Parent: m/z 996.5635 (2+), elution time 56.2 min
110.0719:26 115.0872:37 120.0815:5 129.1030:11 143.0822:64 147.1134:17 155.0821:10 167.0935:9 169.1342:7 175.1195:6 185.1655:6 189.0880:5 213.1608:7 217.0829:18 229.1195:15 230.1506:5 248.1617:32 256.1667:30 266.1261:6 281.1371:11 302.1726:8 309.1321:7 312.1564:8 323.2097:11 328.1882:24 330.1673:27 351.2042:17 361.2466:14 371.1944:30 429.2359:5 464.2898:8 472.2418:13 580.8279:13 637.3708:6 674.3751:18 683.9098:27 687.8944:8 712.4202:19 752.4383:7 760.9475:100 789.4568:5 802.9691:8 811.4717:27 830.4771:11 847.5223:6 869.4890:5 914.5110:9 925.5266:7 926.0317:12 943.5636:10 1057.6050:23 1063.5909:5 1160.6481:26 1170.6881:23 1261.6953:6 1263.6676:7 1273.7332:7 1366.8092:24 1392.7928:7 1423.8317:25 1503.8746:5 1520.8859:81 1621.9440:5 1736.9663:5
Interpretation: [+43.0058]-VLDTPGPVLNLRPTDITK
Estimated confidence: 99%
Formula: C88H150N24O28; Calculated mass: 1991.1051 Da; Precursor error: +3.7 ppm; Share of listed intensity explained: 77%; Protein's organism: Homo sapiens; Precursor neutral mass: 1991.112 Da
Peak assignments: a1 115.0872 | y1-H2O 129.1030 | b1 143.0822 | y1 147.1134 | int(PG) 155.0821 | int(VL-CO) 185.1655 | int(DT-CO) 189.0880 | int(VL) 213.1608 | int(DT) 217.0829 | int(LD) 229.1195 | y2-H2O 230.1506 | y2 248.1617 | b2 256.1667 | int(LDT-H2O) 312.1564 | int(LDT) 330.1673 | int(PGPV) 351.2042 | y3 361.2466 | b3 371.1944 | int(PGPVL) 464.2898 | b4 472.2418 | y6 674.3751 | y12++ 683.9098 | y13++ 712.4202 | y14-NH3++ 752.4383 | y14++ 760.9475 | y15++ 811.4717 | y7 830.4771 | b17-H2O++ 914.5110 | y17++ 925.5266 | y17++ M+1 926.0317 | y8 943.5636 | y9 1057.6050 | y10 1170.6881 | y12 1366.8092 | y13 1423.8317 | y14 1520.8859 | y15 1621.9440 | y16 1736.9663

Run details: Taxon: Homo sapiens. The digestion used trypsin. Fragment ions were generated by HCD.